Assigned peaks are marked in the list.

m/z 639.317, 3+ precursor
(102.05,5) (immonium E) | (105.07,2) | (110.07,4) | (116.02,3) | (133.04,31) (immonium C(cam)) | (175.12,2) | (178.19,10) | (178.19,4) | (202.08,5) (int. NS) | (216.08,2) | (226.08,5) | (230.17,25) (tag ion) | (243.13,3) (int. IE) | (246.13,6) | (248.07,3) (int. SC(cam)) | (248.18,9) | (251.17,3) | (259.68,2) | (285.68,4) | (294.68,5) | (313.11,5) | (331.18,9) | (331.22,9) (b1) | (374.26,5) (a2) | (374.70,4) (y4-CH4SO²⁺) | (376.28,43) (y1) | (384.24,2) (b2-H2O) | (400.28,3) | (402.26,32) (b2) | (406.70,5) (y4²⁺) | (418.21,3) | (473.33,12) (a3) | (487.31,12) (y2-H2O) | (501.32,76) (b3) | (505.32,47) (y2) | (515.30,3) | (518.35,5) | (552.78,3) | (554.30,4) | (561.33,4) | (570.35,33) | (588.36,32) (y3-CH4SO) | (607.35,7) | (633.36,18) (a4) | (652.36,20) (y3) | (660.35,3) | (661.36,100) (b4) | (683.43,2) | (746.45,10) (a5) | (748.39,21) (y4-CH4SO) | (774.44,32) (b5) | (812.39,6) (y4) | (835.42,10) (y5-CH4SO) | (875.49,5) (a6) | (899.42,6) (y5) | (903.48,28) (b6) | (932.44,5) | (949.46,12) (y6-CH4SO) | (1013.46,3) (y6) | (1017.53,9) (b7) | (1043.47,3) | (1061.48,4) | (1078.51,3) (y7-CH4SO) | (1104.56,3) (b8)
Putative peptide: (tmt)-TAVC(cam)IENSC(cam)M(ox)EK(tmt) - 0.99
PTMs: a TMT 6/10/11-plex tag on the N-terminus, carbamidomethylation on C4, carbamidomethylation on C9, oxidation on M10 and a TMT 6/10/11-plex tag on K12
Chemical formula: C72[13C]8H136N18[15N]2O27S3
Calculated monoisotopic mass: 1914.9255 Da
Share of listed intensity explained: 80%
Protein: Periostin (POSTN, Q15063)
Residues: 464-475
Organism: Homo sapiens
Precursor neutral mass: 1914.929 Da
Order not shown by the fragments: none

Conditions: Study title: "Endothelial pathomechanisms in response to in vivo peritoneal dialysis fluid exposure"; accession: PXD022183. In terms of species, the sample is from Homo sapiens. Micro-dissected arteriolar rings lysed in urea/thiourea/CHAPS buffer, FASP tryptic digestion, TMT 10-plex labelling, pooled, high-pH reverse-phase offline fractionation, low-pH nano-LC-MS/MS with data-dependent top-15 HCD on Orbitrap. Protease used: trypsin. Note that the data were acquired on Q Exactive with HCD fragmentation.